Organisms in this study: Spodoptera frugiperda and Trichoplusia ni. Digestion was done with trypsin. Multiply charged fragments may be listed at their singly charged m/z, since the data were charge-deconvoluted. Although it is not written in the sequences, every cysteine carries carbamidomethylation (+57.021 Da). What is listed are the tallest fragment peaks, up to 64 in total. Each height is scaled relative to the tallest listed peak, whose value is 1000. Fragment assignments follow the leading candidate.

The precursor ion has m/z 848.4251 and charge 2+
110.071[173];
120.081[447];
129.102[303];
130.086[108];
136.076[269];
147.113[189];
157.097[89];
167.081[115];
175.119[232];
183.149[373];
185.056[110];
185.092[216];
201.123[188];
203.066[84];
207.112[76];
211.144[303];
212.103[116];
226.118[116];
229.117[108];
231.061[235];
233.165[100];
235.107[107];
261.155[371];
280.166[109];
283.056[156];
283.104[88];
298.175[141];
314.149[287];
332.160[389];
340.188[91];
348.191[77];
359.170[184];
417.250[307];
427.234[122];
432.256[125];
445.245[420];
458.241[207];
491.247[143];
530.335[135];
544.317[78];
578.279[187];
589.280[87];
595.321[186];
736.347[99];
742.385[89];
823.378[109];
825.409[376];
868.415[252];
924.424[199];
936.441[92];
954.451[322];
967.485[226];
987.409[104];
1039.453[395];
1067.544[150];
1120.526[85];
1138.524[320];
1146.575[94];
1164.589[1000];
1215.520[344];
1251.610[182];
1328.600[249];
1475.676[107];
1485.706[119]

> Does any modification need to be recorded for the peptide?
No.

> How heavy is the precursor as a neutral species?
Using (m/z − 1.00728) × 2, the mass is 1694.836 Da.

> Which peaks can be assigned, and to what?
120.081 is Imm-F; 129.102 is y1-18; 130.086 is y1-17; 147.113 is y1; 183.149 is a2; 211.144 is b2; 261.155 is y2; 280.166 is b3-18; 298.175 is b3; 314.149 is PSF-18 internal; 332.160 is PSF internal; 348.191 is SFL internal; 417.250 is a4; 427.234 is b4-18; 445.245 is b4; 491.247 is y4; 544.317 is PSFLV internal; 578.279 is y5; 736.347 is y7; 823.378 is y8; 924.424 is y9; 1039.453 is y10; 1138.524 is y11; 1251.610 is y12; 1485.706 is y14

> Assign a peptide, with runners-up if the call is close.
LPSFLVDTSSASTENK, high